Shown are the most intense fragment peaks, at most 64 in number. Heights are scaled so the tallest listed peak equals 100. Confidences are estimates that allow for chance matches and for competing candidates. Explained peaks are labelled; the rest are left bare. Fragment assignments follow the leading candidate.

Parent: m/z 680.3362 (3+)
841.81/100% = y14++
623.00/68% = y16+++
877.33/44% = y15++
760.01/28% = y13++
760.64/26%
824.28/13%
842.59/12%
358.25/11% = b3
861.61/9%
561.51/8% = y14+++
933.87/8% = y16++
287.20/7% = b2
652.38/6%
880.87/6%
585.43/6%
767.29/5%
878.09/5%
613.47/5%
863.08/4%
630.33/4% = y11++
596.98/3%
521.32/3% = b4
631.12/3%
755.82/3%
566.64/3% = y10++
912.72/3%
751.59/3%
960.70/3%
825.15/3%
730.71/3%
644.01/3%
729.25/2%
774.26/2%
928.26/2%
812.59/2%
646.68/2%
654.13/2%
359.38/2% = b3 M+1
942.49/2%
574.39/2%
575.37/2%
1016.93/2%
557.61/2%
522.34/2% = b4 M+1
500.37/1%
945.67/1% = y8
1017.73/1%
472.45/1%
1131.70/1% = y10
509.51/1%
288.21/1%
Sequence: [+42.0106]-MLAYC[+57.0215]VQDATVVDVEKR
Certainty: high, 99%
Mods: acetylation on the N-terminus and carbamidomethylation on C5
Molecular formula: C87H143N23O29S2
Calculated mass: 2037.9863 Da
Error: +0.2 ppm
Bond coverage: 7 of 16
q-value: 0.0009
From protein: SH3 and PX domain-containing protein 2A (SH3PXD2A, Q5TCZ1)
Species: Homo sapiens
Precursor neutral mass: 2037.987 Da
Order taken from the database: C5-V6, D8-A9, T10-R17

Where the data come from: organism=Homo sapiens. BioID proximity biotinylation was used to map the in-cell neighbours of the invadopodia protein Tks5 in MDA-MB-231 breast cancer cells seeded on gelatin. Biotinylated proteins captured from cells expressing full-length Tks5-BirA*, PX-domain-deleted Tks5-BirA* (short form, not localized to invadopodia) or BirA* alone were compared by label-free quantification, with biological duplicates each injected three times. Digestion was done with trypsin. Instrument: LTQ Orbitrap Velos. Fragment m/z values are accurate only to about 0.5.